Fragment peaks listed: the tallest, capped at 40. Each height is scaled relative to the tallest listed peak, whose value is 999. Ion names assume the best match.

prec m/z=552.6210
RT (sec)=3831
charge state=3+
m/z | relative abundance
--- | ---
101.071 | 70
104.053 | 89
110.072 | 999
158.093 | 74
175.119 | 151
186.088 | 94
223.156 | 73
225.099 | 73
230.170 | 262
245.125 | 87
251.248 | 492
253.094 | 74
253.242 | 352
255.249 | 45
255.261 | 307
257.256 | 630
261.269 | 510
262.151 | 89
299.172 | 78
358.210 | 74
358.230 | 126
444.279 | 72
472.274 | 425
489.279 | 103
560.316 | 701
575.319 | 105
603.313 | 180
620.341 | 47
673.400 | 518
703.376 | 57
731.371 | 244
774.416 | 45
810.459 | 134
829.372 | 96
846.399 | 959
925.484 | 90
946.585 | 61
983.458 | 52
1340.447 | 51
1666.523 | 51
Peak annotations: 175.119: y1 | 262.151: y2 | 489.279: y4 | 560.316: y5 | 673.400: y6 | 810.459: y7 | 925.484: y8 | 358.230: b1 | 472.274: b2 | 603.313: b3 | 731.371: b4 | 846.399: b5 | 983.458: b6 | 158.093: y1-NH3 | 245.125: y2-NH3 | 358.210: y3-NH3 | 829.372: b5-NH3 | 444.279: a2 | 575.319: a3 | 703.376: a4 | 186.088: AN internal | 225.099: DH-CO internal | 253.094: DH internal | 299.172: IAN internal | 101.071: Q immonium | 104.053: M immonium | 110.072: H immonium | 230.170: whole tag
Proposed sequence: (+229.16)-QNMQDHIANISR
Confidence in the match: 0.99
Theoretical neutral mass: 1654.8412 Da; Intensity explained: 70%; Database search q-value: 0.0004; Source protein: Rootletin (MGAL_10B000947, A0A8B6DRF6); Location: 170-181; Protein's organism: Mytilus galloprovincialis; Observed mass: 1654.841 Da; Order not fixed by the main ion series: N9-I10

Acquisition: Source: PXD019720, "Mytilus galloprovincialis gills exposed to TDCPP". The sample is from Mytilus galloprovincialis. Sample conditions: run type: fraction series; material: gills; mixed conditions: control, solvent control (acetone) and TDCPP 10 µg/L at 7 and 28 days; extract: high pH reversed-phase peptide fraction; fraction: fraction 5. Proteins were proteolysed with trypsin. What were the spectra measured on? LTQ Orbitrap Elite.